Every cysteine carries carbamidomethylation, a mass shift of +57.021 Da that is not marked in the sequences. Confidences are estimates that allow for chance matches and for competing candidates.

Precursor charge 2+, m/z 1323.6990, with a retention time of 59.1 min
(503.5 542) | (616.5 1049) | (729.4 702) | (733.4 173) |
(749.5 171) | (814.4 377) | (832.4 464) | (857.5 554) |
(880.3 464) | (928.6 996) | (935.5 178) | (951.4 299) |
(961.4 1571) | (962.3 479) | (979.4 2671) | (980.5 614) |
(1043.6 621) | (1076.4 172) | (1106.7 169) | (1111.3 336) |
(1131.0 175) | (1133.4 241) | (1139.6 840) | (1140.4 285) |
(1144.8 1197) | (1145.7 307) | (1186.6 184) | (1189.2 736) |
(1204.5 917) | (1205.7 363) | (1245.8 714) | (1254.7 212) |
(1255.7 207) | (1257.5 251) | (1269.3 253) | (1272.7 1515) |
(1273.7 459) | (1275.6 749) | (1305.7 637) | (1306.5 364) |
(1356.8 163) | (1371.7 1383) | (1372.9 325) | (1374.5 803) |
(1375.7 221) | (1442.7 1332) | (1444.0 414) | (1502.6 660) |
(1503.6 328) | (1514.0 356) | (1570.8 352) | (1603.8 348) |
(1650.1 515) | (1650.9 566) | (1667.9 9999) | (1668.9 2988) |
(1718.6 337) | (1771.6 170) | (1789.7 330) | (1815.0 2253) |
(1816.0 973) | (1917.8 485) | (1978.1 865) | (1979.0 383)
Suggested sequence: GVLVGGGEYFPGAAVQTDAQILNTIR 99%
Modified residues: none
Calculated mass: 2645.3813 Da
Precursor mass error: +0.8 ppm
Intensity explained: 83%
Observed mass: 2645.383 Da
Residues the ladder does not order: G1-V2, G6-E8, Q16-T17, N23-R26
Fragment matches:
m/z 503.5: y4
m/z 616.5: y5
m/z 729.4: y6
m/z 814.4: b9-H2O
m/z 832.4: b9
m/z 857.5: y7
m/z 928.6: y8
m/z 951.4: a10
m/z 961.4: b10-H2O
m/z 962.3: b10-H2O isotope
m/z 979.4: b10
m/z 980.5: b10 isotope
m/z 1043.6: y9
m/z 1111.3: y21^2+
m/z 1133.4: b12
m/z 1139.6: y22^2+
m/z 1186.6: b13-H2O
m/z 1189.2: y23^2+
m/z 1204.5: b13
m/z 1205.7: b13 isotope
m/z 1245.8: y24^2+
m/z 1254.7: y11-H2O
m/z 1257.5: b14-H2O
m/z 1272.7: y11
m/z 1273.7: y11 isotope
m/z 1275.6: b14
m/z 1371.7: y12
m/z 1374.5: b15
m/z 1375.7: b15 isotope
m/z 1442.7: y13
m/z 1570.8: y15
m/z 1603.8: b17
m/z 1667.9: y16
m/z 1668.9: y16 isotope
m/z 1789.7: b19
m/z 1815.0: y17
m/z 1816.0: y17 isotope
m/z 1917.8: b20
m/z 1978.1: y18
m/z 1979.0: y18 isotope

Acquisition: Organism(s): Verticillium longisporum. The sample: strain: Vl43; material: culture supernatant (exoproteome); medium: simulated xylem medium; time: 4 days in test medium after 4 days pre-culture. The digest was prepared with trypsin. Spectra were recorded on LTQ Orbitrap Velos using CID fragmentation. Fragments were measured at unit resolution, so match them within 0.5 m/z.